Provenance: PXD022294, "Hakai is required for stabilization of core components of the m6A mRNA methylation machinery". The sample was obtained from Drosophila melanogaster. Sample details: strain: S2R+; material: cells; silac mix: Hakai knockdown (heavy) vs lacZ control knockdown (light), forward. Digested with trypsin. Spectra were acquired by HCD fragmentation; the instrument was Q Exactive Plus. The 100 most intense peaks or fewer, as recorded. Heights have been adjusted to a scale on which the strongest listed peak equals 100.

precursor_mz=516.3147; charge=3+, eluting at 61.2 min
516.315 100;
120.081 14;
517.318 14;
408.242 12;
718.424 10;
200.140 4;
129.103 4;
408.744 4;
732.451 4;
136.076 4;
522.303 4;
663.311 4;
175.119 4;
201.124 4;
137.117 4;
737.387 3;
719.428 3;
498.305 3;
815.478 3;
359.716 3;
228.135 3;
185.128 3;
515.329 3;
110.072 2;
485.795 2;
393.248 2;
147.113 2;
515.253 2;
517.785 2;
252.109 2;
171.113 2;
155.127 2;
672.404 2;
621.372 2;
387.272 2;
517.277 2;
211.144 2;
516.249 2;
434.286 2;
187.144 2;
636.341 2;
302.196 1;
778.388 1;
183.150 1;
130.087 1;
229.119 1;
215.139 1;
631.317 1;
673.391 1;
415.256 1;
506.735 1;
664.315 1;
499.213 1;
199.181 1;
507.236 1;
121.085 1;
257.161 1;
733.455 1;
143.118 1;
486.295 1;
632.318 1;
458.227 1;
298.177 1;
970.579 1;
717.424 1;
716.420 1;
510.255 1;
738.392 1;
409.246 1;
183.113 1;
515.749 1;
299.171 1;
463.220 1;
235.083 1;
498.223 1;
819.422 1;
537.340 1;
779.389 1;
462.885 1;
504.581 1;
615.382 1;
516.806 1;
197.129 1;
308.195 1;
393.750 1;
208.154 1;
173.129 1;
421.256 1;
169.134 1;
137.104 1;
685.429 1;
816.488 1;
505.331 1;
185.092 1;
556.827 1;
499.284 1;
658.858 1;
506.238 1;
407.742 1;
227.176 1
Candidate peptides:
  NLAK(+8)PSLPPVTVHR(+10) - 99%
Mods: a heavy SILAC label on K4 and a heavy SILAC label on R14
Precursor error: +7.3 ppm
Share of listed intensity explained: 55%
Cleavages seen: 9 of 13
Neutral mass: 1545.922 Da
Order not shown by the fragments: N1-L2, P5-L7, V12-H13
Peak assignments: 110.072 -> imm H; 185.128 -> y1; 200.140 -> a2; 228.135 -> b2; 298.177 -> int. PSL; 299.171 -> b3; 308.195 -> int. LPP; 359.716 -> y6++; 408.242 -> y7++; 408.744 -> y7++ 13C; 409.246 -> y7++ 13C2; 415.256 -> b8++; 421.256 -> y3; 434.286 -> int. K(+8)PSL; 516.315 -> prec+++; 522.303 -> y4; 556.827 -> y10++; 621.372 -> y5; 673.391 -> b13-NH3++; 718.424 -> y6; 719.428 -> y6 13C; 732.451 -> b7; 733.455 -> b7 13C; 815.478 -> y7; 816.488 -> y7 13C